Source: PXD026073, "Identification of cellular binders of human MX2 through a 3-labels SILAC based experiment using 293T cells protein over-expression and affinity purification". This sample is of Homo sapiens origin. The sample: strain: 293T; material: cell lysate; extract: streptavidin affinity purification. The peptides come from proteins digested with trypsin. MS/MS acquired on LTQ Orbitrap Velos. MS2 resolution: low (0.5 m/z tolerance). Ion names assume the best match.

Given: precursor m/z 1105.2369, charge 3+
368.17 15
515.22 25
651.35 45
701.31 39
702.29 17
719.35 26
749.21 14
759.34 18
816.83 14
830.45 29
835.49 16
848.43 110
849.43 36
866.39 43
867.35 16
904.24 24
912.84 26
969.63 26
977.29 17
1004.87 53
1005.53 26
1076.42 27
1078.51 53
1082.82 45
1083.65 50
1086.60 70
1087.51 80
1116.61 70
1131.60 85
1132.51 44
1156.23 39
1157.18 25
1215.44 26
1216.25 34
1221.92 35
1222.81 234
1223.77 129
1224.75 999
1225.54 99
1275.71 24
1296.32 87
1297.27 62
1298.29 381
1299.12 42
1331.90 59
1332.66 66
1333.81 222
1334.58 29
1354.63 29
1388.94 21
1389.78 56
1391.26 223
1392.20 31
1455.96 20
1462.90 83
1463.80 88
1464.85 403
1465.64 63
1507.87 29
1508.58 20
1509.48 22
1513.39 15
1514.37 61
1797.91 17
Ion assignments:
1224.75,y22 2+
1464.85,y26 2+
1298.29,y23 2+
1391.26,y25 2+
1333.81,y24 2+
848.43,b9-H2O
1116.61,y10
1514.37,y27 2+
1078.51,b11
651.35,y5
866.39,b9
701.31,b8-H2O
849.43,b9-H2O M+1
1354.63,y12
719.35,b8
969.63,y17 2+
515.22,b6-H2O
1275.71,b25 2+
702.29,b8-H2O M+1
867.35,b9 M+1
835.49,y7
Candidate sequences:
1. GAGTVFDAFPDQVAIQLNDTHPALAIPELMR[+6.0201] [almost certain, 99%]
Modifications: a heavy SILAC label on R31 | Chemical formula: C142[13C]6H231N39O45S | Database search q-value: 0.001 | From protein: Glycogen phosphorylase, liver form (PYGL, P06737) | Protein's organism: Homo sapiens